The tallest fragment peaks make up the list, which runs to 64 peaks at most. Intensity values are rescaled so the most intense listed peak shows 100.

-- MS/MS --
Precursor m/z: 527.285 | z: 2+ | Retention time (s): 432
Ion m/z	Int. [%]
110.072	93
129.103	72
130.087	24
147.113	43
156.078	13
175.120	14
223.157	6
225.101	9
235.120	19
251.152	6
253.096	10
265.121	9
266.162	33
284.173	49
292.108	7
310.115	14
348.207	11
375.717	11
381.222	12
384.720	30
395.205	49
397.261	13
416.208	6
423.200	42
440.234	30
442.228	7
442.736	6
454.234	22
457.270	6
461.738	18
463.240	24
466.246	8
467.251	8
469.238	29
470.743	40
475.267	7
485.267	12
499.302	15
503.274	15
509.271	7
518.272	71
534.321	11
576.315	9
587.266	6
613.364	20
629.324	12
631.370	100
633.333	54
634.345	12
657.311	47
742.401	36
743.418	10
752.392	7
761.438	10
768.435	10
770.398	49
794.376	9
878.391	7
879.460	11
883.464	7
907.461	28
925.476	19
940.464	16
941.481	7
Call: IGDHPHIHK (0.99)
PTMs: none
Chemical formula: C47H72N16O12
Matched intensity: 72%
Peak assignments:
147.113	y1
284.173	y2
397.261	y3
534.321	y4
631.370	y5
768.435	y6
384.720	y6++
883.464	y7
442.228	y7++
940.464	y8
470.743	y8++
423.200	b4
657.311	b6
770.398	b7
907.461	b8
454.234	b8++
129.103	y1-H2O
130.087	y1-NH3
266.162	y2-H2O
461.738	y8-H2O++
752.392	b7-H2O
395.205	a4
742.401	a7
879.460	a8
518.272	precursor-H2O++
223.157	int HI-CO
225.101	int DH-CO
235.120	int HP
251.152	int HI
253.096	int DH
310.115	int GDH
348.207	int PHI
485.267	int HPHI
110.072	immonium H

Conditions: Taxon: Desulfofundulus sp. TPOSR. Sample conditions: strain: TPOSR (DSM 110707); genome: GCF_011393055.1; material: cells; treatment: lactate (20 mM) as electron donor; time: mid-exponential phase. The protease here was trypsin. How were the spectra acquired? On Orbitrap Exploris 480, using HCD.